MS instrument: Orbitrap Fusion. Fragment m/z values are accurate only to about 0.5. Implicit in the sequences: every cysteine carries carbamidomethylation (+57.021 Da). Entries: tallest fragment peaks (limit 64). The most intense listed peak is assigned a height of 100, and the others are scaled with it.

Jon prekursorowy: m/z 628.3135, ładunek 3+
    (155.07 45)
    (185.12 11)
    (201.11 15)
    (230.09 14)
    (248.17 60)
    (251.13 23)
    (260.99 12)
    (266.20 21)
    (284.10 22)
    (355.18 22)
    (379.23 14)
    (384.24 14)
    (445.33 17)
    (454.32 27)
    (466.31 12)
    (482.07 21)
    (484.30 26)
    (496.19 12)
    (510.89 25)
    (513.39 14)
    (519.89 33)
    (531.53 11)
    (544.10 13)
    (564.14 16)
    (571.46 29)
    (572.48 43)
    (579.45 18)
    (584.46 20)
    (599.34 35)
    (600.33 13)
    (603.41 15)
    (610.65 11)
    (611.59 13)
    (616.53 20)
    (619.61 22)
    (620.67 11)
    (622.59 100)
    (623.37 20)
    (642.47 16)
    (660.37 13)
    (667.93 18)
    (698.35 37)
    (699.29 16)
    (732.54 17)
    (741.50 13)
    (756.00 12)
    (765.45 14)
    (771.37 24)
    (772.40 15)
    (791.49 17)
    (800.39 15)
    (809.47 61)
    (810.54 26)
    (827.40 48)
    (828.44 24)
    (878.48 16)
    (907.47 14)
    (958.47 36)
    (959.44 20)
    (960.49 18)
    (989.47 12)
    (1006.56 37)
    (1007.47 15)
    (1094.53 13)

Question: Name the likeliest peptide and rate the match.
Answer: EK(+8)K(+8)EEEK(+8)MEVDEAEK(+8)
ID confidence: 99%

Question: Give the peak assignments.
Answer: 155.07 y1 | 248.17 b2-H2O | 284.10 y2 | 355.18 y3 | 384.24 b3-H2O | 454.32 b7-H2O^2 | 484.30 y4 | 519.89 b8-H2O^2 | 584.46 b9-H2O^2 | 599.34 y5 | 600.33 y5 isotope | 622.59 precursor-H2O^3 | 660.37 b5 | 698.35 y6 | 699.29 y6 isotope | 741.50 y12^2 | 756.00 b12-H2O^2 | 771.37 b6-H2O | 791.49 b13-H2O^2 | 800.39 b13^2 or y13-H2O^2 | 809.47 y13^2 | 827.40 y7 | 828.44 y7 isotope | 907.47 b7-H2O | 958.47 y8 | 959.44 y8 isotope | 1094.53 y9

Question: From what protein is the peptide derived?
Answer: 26S proteasome non-ATPase regulatory subunit 1 (PSMD1, Q99460), residues 847 to 861.